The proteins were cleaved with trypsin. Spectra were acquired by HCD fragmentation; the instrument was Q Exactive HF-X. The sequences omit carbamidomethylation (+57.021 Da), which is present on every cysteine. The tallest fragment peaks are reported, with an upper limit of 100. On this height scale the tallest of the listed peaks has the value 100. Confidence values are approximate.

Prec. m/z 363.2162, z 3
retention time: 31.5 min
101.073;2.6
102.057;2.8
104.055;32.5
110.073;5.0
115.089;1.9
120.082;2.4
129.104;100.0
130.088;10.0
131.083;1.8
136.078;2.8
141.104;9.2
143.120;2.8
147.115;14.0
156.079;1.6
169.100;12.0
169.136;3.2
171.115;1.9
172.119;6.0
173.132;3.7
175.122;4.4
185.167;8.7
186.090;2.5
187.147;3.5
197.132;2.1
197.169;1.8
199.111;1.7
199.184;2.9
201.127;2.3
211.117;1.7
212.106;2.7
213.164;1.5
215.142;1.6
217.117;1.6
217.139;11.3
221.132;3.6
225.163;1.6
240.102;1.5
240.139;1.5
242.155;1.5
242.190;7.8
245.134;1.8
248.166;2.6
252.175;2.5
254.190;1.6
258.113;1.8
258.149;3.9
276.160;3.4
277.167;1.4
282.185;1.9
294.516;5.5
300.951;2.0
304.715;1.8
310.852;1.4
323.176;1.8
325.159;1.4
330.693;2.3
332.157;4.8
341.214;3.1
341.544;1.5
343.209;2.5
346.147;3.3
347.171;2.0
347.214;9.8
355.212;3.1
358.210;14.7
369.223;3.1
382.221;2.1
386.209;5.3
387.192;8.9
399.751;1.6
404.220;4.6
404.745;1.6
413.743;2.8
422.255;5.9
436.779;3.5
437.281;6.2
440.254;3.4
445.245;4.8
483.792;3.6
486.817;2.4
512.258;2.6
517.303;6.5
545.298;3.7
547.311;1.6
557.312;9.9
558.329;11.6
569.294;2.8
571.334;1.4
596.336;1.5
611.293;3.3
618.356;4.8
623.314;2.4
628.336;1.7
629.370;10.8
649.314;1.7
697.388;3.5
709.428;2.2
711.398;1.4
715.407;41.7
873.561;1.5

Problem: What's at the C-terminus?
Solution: K = lysine.

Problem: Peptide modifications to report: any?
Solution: No, nothing to report.

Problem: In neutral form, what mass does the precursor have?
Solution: 1086.627 Da, obtained as 3 × (m/z − 1.00728).

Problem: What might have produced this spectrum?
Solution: MLKPTLQEK 99%

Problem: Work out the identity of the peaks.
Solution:
y1	147.12
y2	276.16
y3	404.22
y4	517.30
y5	618.36
y6	715.41
y6++	358.21
y7++	422.26
b2	245.13
b5	571.33
y1-H2O	129.10
y1-NH3	130.09
y2-H2O	258.15
y3-H2O	386.21
y3-NH3	387.19
y6-H2O	697.39
y7-NH3++	413.74
b5-H2O++	277.17
a2	217.14
PTLQ internal	440.25
imm Q	101.07
imm E	102.06
imm M	104.06

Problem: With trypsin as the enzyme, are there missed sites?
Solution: Zero.